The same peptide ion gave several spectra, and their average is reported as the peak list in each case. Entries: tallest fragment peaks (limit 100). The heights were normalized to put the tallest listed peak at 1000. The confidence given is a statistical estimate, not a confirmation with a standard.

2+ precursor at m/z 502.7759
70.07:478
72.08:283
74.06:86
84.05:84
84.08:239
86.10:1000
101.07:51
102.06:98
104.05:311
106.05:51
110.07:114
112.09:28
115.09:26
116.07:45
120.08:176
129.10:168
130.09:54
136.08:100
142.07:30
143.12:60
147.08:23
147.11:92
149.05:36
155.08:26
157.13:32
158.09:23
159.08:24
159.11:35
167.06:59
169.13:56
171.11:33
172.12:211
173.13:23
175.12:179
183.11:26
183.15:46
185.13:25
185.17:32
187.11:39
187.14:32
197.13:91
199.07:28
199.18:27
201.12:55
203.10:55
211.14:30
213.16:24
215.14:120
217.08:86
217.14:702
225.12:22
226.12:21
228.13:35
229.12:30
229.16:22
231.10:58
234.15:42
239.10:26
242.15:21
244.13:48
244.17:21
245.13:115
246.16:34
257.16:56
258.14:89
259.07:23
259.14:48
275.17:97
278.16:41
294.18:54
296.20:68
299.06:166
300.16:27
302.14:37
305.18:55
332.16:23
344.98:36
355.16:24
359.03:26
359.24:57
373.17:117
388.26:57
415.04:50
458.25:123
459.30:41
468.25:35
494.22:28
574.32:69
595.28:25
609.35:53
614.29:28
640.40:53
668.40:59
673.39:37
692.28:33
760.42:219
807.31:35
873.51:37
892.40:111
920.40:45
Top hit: MLSVDAIQK
Probability correct: 99%
PTMs: none; Elemental formula: C43H77N11O14S; Calculated monoisotopic mass: 1003.5372 Da; Matched intensity: 48%; Cleavages seen: 8 of 8; Order not fixed by the main ion series: none
Peak identities: immonium L/I 86.10, a2 217.14, immonium M 104.05, immonium V 72.08, immonium K-17 84.08, y7 760.42, y1-18 129.10, SVDA internal 373.17, b2 245.13, y2 275.17, y1 147.11, y2-17 258.14, immonium Q-17 84.05, y5 574.32, y3 388.26, y2-18 257.16, y1-17 130.09, immonium Q 101.07, y4 459.30, y6 673.39, y8 873.51, SVD internal 302.14, DAI internal 300.16, b3 332.16

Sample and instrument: Taxonomy: Escherichia coli. Fragmentation used: HCD.